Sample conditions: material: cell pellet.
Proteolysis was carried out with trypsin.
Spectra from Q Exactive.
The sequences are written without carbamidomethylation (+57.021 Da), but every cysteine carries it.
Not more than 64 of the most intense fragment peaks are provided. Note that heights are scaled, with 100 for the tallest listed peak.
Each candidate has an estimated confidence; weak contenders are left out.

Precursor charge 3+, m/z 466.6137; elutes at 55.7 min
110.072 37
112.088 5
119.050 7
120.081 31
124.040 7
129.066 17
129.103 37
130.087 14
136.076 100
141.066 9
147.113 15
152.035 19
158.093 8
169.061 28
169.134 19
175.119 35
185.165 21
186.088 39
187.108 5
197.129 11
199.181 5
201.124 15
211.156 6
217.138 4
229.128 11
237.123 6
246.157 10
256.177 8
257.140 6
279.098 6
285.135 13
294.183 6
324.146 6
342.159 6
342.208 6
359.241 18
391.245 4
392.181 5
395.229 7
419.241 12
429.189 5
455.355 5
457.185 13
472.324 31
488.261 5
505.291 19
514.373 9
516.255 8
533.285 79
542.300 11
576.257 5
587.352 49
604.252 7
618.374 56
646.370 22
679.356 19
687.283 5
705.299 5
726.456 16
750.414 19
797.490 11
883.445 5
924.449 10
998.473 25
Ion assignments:
y1: 175.119
y4: 514.373
y6: 726.456
y7: 797.490
y1-NH3: 158.093
a2: 217.138
imm. R-NH3: 112.088
Putative peptide: LMDLKAPDIIIR
Reliability: strong
Modifications: none
Calculated monoisotopic mass: 1396.8112 Da
Neutral mass: 1396.819 Da
Residues the ladder does not order: L1-K5, P7-D8
Looks chimeric with: RVYNIYDIIAR, 3+, precursor 465.93. Ions: y2 246.157, b2 256.177, y3 359.241, b3 419.241, y4 472.324, b4 533.285, y5 587.352, b5 646.370, y6 750.414